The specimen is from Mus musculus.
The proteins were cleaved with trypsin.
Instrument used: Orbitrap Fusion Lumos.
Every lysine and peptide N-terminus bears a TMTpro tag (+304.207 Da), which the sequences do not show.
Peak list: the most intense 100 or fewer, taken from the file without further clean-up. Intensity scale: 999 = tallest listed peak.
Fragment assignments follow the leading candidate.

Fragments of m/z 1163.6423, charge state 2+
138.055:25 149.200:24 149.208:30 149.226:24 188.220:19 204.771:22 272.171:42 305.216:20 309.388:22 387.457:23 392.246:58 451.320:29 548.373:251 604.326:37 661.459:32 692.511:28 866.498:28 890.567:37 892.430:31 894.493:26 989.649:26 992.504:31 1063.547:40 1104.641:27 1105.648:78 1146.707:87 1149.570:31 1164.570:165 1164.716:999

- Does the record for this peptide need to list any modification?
  No.

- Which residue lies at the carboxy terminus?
  K = lysine.

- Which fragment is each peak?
  451.320 -> y1 +K, 548.373 -> y2 +P, 661.459 -> y3 +L, 890.567 -> y6 +GTA, 392.246 -> b1 +S, 604.326 -> b3 +PD, 892.430 -> b6 +SSN, 1149.570 -> b9 +VAS, 305.216 -> whole tag

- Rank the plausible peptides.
  SPDSSNVASSTVGTALPK [0.99]

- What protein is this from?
  HECT domain E3 ubiquitin protein ligase 4 (Hectd4, E9Q2E4), residues 2765 to 2782.

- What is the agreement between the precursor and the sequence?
  The error is +1.2 ppm relative to the theoretical m/z of 1163.6409.